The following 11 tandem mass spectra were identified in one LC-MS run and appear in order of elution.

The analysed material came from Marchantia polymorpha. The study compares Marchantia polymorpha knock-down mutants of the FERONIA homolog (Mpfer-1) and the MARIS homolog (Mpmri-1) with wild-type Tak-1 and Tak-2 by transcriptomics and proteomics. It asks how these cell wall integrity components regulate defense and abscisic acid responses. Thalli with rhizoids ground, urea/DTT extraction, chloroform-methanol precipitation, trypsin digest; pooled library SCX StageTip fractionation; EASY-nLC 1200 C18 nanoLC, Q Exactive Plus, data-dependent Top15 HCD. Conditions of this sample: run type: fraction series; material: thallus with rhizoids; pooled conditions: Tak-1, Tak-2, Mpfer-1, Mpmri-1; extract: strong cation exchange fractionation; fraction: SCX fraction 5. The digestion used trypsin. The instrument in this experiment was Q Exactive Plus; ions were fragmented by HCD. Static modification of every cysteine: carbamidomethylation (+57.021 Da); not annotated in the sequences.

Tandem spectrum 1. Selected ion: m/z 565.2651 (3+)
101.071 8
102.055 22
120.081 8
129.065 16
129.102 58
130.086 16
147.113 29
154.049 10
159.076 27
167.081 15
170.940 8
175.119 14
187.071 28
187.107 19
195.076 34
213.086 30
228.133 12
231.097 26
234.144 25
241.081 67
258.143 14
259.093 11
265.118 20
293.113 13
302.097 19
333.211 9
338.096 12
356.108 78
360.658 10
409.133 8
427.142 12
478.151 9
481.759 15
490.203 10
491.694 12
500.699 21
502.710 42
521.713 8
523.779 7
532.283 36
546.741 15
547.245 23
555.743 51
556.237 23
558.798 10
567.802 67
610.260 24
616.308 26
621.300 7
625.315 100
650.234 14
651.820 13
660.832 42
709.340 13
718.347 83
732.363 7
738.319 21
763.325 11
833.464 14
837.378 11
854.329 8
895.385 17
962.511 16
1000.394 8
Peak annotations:
147.11	y1
234.14	y2
333.21	y3
833.46	y7
962.51	y8
481.76	y8^2
532.28	y9^2
567.80	y10^2
625.32	y11^2
660.83	y12^2
718.35	y13^2
259.09	b2
129.10	y1-H2O
130.09	y1-NH3
558.80	y10-H2O^2
616.31	y11-H2O^2
651.82	y12-H2O^2
709.34	y13-H2O^2
241.08	b2-H2O
356.11	b3-H2O
427.14	b4-H2O
102.06	a1
231.10	a2
159.08	int DA-CO
187.07	int DA
187.11	int VS
302.10	int DAD
Match: EEDADATEEDKKVSK (near certain, 99%)

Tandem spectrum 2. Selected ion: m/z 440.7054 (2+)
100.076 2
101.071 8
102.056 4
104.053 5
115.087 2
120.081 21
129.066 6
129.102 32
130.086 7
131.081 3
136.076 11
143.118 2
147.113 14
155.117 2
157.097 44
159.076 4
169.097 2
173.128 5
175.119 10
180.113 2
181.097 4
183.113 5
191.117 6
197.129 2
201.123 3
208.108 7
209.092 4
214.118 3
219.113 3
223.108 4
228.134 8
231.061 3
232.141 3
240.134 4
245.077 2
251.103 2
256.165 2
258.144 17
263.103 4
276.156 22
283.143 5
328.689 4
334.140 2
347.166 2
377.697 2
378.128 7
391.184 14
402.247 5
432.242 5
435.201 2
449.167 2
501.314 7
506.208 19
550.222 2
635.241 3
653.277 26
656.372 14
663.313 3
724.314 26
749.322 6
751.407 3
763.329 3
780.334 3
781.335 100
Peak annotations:
147.11	y1
276.16	y2
391.18	y3
506.21	y4
653.28	y5
724.31	y6
781.34	y7
157.10	b2
228.13	b3
130.09	y1-NH3
258.14	y2-H2O
763.33	y7-H2O
129.10	a2
101.07	int GA-CO
129.07	int GA
191.12	int AF-CO
219.11	int AF
231.06	int DD
245.08	int DE
263.10	int FD
334.14	int AFD
378.13	int FDD
449.17	int AFDD
102.06	imm E
120.08	imm F
Match: VGAFDDEK (near certain, 99%)

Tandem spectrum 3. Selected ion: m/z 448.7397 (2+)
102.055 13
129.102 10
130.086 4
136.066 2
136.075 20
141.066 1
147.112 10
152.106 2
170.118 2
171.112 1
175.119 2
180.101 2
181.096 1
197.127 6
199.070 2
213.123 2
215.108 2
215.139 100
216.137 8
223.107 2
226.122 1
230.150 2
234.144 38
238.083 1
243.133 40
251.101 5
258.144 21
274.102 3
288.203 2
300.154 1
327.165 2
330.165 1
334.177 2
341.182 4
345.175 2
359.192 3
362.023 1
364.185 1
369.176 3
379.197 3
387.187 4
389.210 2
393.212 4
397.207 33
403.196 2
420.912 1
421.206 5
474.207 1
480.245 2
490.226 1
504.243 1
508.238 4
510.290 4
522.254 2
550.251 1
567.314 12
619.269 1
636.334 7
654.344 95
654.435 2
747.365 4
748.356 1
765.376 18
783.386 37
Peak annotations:
147.11	y1
234.14	y2
397.21	y3
510.29	y4
567.31	y5
654.34	y6
783.39	y7
243.13	b2
330.17	b3
387.19	b4
129.10	y1-H2O
130.09	y1-NH3
379.20	y3-H2O
636.33	y6-H2O
765.38	y7-H2O
369.18	b4-H2O
215.14	a2
359.19	a4
171.11	int GL
223.11	int YS-CO
251.10	int YS
258.14	int SGL
274.10	int ESG
334.18	int GLY
364.19	int LYS
421.21	int SGLY
102.06	imm E
136.08	imm Y
Match: LESGLYSK (near certain, 99%)

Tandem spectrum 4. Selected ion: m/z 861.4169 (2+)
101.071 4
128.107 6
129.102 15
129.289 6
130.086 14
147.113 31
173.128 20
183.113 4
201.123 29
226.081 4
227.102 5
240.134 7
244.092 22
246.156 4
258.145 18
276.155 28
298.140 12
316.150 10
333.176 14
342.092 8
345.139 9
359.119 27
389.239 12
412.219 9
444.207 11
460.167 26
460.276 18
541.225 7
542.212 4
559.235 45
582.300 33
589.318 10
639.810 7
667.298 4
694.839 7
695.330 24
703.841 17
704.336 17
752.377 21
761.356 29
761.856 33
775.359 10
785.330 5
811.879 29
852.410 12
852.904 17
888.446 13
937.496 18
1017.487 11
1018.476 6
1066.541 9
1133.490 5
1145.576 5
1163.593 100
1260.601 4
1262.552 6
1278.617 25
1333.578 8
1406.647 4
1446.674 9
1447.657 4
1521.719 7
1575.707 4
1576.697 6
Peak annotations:
147.11	y1
276.16	y2
389.24	y3
460.28	y4
589.32	y5
752.38	y6
937.50	y8
1066.54	y9
1163.59	y10
582.30	y10^2
1278.62	y11
639.81	y11^2
703.84	y12^2
761.36	y13^2
811.88	y14^2
201.12	b2
316.15	b3
444.21	b4
559.24	b5
785.33	b7
1262.55	b11
1333.58	b12
667.30	b12^2
1446.67	b13
1575.71	b14
129.10	y1-H2O
130.09	y1-NH3
258.15	y2-H2O
1145.58	y10-H2O
1260.60	y11-H2O
694.84	y12-H2O^2
695.33	y12-NH3^2
183.11	b2-H2O
298.14	b3-H2O
541.23	b5-H2O
542.21	b5-NH3
173.13	a2
852.41	p-H2O^2
852.90	p-NH3^2
227.10	int PE
244.09	int DQ
345.14	int TDQ
359.12	int DQD
412.22	int PEGK
460.17	int TDQD
101.07	imm Q
761.86	y13^2 M+1
1576.70	b14 M+1
Match: VTDQDPEGKYEALEK (near certain, 99%)

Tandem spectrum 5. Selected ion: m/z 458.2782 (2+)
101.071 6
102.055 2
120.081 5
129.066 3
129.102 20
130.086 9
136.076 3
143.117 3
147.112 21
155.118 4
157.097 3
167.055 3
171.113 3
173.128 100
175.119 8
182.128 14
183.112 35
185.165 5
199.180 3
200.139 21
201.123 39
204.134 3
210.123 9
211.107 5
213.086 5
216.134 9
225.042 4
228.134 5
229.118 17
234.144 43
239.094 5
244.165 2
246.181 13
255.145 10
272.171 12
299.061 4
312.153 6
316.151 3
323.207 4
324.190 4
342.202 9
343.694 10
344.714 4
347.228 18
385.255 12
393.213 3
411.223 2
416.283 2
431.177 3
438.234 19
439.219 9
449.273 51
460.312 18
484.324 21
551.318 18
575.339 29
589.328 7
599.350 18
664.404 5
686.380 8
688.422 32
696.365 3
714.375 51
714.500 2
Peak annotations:
147.11	y1
234.14	y2
347.23	y3
460.31	y4
575.34	y5
688.42	y6
344.71	y6^2
228.13	b2
129.10	y1-H2O
130.09	y1-NH3
216.13	y2-H2O
210.12	b2-H2O
211.11	b2-NH3
323.21	b3-H2O
324.19	b3-NH3
438.23	b4-H2O
439.22	b4-NH3
551.32	b5-H2O
664.40	b6-H2O
101.07	a1
200.14	a2
449.27	p-H2O^2
229.12	int LD
342.20	int LDI
Match: QVLDIISK (near certain, 99%)
Further peaks fit a co-eluting peptide: SLDDVLPR [z=2] - y1 175.12, b2 201.12, y2 272.17, b3 316.15, y3 385.26, b4 431.18, y4 484.32, y5 599.35, y6 714.38

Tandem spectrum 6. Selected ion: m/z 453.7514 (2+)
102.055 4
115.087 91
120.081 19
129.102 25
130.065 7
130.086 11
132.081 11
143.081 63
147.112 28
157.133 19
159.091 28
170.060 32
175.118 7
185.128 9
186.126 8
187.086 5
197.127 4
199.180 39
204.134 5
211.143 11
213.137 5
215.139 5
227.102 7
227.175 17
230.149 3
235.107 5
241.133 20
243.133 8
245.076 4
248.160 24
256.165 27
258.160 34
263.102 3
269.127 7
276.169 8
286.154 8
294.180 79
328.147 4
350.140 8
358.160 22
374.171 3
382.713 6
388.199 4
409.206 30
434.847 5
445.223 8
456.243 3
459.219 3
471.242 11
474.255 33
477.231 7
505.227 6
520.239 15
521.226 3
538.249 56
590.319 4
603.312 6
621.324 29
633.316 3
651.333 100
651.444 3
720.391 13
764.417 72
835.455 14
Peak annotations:
147.11	y1
294.18	y2
409.21	y3
538.25	y4
651.33	y5
764.42	y6
382.71	y6^2
835.46	y7
143.08	b2
256.17	b3
129.10	y1-H2O
130.09	y1-NH3
276.17	y2-H2O
520.24	y4-H2O
521.23	y4-NH3
633.32	y5-H2O
115.09	a2
157.13	int AL-CO
185.13	int AL
199.18	int LL-CO
215.14	int LE-CO
227.18	int LL
235.11	int DF-CO
243.13	int LE
245.08	int ED
263.10	int DF
358.16	int LED
471.24	int LLED
505.23	int LEDF
102.06	imm E
120.08	imm F
Match: AALLEDFK (near certain, 99%)

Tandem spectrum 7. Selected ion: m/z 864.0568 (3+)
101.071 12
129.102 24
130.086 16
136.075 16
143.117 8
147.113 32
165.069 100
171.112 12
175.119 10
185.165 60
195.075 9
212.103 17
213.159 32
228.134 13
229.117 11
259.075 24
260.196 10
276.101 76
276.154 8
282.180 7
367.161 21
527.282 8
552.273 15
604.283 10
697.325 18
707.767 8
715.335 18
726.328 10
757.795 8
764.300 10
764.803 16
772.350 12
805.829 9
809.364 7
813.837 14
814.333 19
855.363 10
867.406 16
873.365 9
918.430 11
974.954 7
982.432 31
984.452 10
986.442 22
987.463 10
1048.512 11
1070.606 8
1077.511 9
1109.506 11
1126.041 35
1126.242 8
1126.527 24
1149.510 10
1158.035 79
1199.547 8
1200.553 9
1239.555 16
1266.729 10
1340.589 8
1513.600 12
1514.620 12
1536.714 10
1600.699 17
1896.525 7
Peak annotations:
147.11	y1
260.20	y2
867.41	y7
982.43	y8
1239.56	y11
974.95	y17^2
1109.51	y20^2
1158.04	y21^2
276.10	b2
129.10	y1-H2O
130.09	y1-NH3
918.43	y8-CH4SO
1077.51	y9-H2O
1126.04	y21-CH4SO^2
1149.51	y21-NH3^2
212.10	b2-CH4SO
259.08	b2-NH3
809.36	b8-H2O
367.16	int PGPD
552.27	int PGPDGK
101.07	imm Q
136.08	imm Y
Match: M[Oxidation]QPGPDGKYPYTGSIDCAM[Oxidation]QTLK (very likely, 90%)

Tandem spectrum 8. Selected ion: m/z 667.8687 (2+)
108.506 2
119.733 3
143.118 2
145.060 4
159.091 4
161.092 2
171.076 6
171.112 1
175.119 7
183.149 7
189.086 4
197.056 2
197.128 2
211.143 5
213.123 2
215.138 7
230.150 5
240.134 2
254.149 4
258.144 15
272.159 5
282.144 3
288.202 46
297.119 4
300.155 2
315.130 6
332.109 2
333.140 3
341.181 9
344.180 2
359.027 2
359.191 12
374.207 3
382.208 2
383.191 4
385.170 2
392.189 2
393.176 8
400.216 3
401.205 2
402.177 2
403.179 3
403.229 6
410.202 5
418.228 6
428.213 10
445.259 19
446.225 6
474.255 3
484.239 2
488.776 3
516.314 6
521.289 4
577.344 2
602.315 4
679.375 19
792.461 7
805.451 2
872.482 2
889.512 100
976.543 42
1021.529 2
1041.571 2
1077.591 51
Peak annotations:
175.12	y1
288.20	y2
403.23	y3
516.31	y4
679.38	y5
792.46	y6
889.51	y7
445.26	y7^2
976.54	y8
488.78	y8^2
1077.59	y9
145.06	b2
258.14	b3
359.19	b4
446.23	b5
872.48	y7-NH3
240.13	b3-H2O
341.18	b4-H2O
428.21	b5-H2O
230.15	a3
418.23	a5
143.12	int GI-CO
161.09	int TS-CO
171.08	int TS-H2O
171.11	int GI
183.15	int PI-CO
189.09	int TS
197.13	int IT-H2O
211.14	int PI
215.14	int IT
254.15	int GIT-H2O
272.16	int GIT
374.21	int PIY
602.32	int PIYID
Match: SGITSPIYIDLR (near certain, 99%)

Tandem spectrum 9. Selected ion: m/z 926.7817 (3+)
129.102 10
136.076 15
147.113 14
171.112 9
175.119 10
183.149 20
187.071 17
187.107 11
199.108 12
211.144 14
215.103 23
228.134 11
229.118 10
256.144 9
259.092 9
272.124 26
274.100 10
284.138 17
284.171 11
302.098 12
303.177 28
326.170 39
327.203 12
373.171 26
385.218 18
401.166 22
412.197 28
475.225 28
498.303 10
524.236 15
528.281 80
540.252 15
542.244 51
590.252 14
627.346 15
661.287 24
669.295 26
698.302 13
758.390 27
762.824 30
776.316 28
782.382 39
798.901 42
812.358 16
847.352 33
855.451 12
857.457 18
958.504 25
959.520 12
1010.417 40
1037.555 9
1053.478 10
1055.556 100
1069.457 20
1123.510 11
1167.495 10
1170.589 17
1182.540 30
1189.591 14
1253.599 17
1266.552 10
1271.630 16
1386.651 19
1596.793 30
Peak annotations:
147.11	y1
284.17	y2
385.22	y3
498.30	y4
627.35	y5
758.39	y6
857.46	y7
958.50	y8
1055.56	y9
528.28	y9^2
1170.59	y10
1271.63	y11
1386.65	y12
1596.79	y14
798.90	y14^2
1189.59	y20^2
215.10	b2
272.12	b3
401.17	b4
812.36	b7
1069.46	b9
1182.54	b10
129.10	y1-H2O
187.11	a2
373.17	a4
171.11	int PT-CO
183.15	int LP-CO
187.07	int GE
199.11	int PT
211.14	int LP
229.12	int LD
256.14	int PW-CO
284.14	int PW
302.10	int DGE
326.17	int PLD
412.20	int PWQ
475.23	int MEIT
540.25	int PWQQ
542.24	int PLDTD
669.30	int PWQQE
782.38	int PWQQEL
Match: VDGEPWQQELPLDTDPTVMEITHK (near certain, 99%)

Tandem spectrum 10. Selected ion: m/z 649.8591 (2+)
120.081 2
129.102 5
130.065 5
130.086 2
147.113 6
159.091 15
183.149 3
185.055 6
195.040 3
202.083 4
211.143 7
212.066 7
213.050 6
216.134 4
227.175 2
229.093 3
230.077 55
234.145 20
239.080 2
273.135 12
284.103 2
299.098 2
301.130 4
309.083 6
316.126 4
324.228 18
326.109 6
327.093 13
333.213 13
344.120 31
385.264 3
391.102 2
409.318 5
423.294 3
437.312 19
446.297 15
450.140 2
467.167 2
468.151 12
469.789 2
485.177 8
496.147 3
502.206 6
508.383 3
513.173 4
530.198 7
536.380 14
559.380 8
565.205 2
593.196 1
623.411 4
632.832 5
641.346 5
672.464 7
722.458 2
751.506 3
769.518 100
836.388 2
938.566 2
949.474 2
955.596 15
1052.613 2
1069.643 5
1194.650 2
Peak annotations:
147.11	y1
234.15	y2
333.21	y3
446.30	y4
559.38	y5
672.46	y6
769.52	y7
385.26	y7^2
955.60	y8
1069.64	y9
230.08	b2
344.12	b3
530.20	b4
129.10	y1-H2O
130.09	y1-NH3
216.13	y2-H2O
751.51	y7-H2O
938.57	y8-NH3
469.79	y8-NH3^2
1052.61	y9-NH3
212.07	b2-H2O
213.05	b2-NH3
326.11	b3-H2O
327.09	b3-NH3
513.17	b4-NH3
836.39	b7-NH3
949.47	b8-NH3
202.08	a2
316.13	a3
502.21	a4
641.35	p-NH3^2
183.15	int PL-CO
211.14	int PL
227.18	int LL
229.09	int NN
273.14	int NW-CO
301.13	int NW
324.23	int PLL
437.31	int PLLL
536.38	int PLLLV
623.41	int PLLLVS
159.09	imm W
Match: DNNWPLLLVSK (near certain, 99%)

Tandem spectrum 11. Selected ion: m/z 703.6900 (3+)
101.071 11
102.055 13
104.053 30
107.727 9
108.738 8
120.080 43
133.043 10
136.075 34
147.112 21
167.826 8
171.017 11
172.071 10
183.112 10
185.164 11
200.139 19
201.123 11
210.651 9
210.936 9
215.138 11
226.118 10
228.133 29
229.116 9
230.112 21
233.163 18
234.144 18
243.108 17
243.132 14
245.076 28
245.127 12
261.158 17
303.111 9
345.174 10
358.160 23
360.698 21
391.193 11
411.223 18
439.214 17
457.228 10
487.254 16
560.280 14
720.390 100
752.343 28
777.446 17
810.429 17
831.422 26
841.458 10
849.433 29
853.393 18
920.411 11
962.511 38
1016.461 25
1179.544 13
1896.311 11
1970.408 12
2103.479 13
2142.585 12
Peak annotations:
147.11	y1
234.14	y2
720.39	y6
360.70	y6^2
849.43	y7
962.51	y8
245.08	b2
358.16	b3
457.23	b4
345.17	y3-H2O
831.42	y7-H2O
439.21	b4-H2O
102.06	a1
172.07	int NG
201.12	int DL-CO
215.14	int LE-CO
229.12	int DL
233.16	int FI-CO
243.11	int QN
243.13	int LE
245.13	int PF
261.16	int FI
303.11	int NGM
487.25	int LEPF
101.07	imm Q
104.05	imm M
120.08	imm F
Match: EDLVFIQNGMLEPFLESK (very likely, 90%)